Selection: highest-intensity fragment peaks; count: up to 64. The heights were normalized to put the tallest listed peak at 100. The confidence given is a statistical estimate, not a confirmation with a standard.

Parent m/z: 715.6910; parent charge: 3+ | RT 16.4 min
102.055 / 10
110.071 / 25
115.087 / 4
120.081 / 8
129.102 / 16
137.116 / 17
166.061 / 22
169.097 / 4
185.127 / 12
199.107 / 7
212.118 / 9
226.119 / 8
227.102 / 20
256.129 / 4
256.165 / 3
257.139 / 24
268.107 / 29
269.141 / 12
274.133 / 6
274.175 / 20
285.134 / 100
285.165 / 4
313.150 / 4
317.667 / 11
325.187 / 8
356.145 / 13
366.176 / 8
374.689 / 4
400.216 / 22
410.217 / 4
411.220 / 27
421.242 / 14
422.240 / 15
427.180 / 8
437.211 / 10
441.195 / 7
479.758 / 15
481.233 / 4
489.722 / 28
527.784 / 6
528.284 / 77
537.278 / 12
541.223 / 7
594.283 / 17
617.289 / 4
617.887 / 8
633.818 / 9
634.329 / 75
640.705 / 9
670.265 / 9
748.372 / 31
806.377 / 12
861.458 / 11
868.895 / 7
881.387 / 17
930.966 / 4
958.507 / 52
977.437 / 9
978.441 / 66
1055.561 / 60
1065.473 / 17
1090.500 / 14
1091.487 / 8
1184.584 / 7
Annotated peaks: 102.055 immonium E; 110.071 immonium H; 120.081 immonium F; 185.127 y1; 199.107 int PE-CO; 227.102 int PE; 256.165 y2; 257.139 a2; 269.141 y5++; 274.175 int HK[+8.0142]; 285.134 b2; 317.667 y6++; 325.187 y3-H2O; 356.145 int PEE; 366.176 y7-NH3++; 374.689 y7++; 400.216 y4; 421.242 b3; 422.240 int PPLN; 427.180 int PEEA; 479.758 y9++; 481.233 b8++; 528.284 y10++; 537.278 y5; 541.223 int PEEAN; 594.283 b10++; 634.329 y6; 670.265 int PEEANE; 748.372 y7; 861.458 y8; 930.966 y17++; 958.507 y9; 1055.561 y10; 1090.500 b9
Candidates, best first:
#1 FHK[+8.0142]PEEANEPPLNPHGSAR[+10.0083]: 99%
Molecular formula: C81[13C]12H139N23[15N]6O29; Backbone bonds with an ion: 12 of 18; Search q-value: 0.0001; Protein: Histone-lysine N-methyltransferase 2A (KMT2A, Q03164); Position in protein: 3747-3765; Observed mass: 2144.051 Da

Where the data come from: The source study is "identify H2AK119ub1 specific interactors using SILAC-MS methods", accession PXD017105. The biological material was derived from Homo sapiens. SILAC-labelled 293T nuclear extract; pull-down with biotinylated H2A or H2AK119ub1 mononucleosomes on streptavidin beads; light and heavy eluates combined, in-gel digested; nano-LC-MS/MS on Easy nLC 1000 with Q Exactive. The sample: strain: HEK293T; material: nuclear extract pull-down; extract: mononucleosome pull-down, in-gel digest; bait: H2AK119ub1 mononucleosome and unmodified H2A mononucleosome mixed. The peptides result from digestion with trypsin. Spectra from Q Exactive, fragmentation method HCD.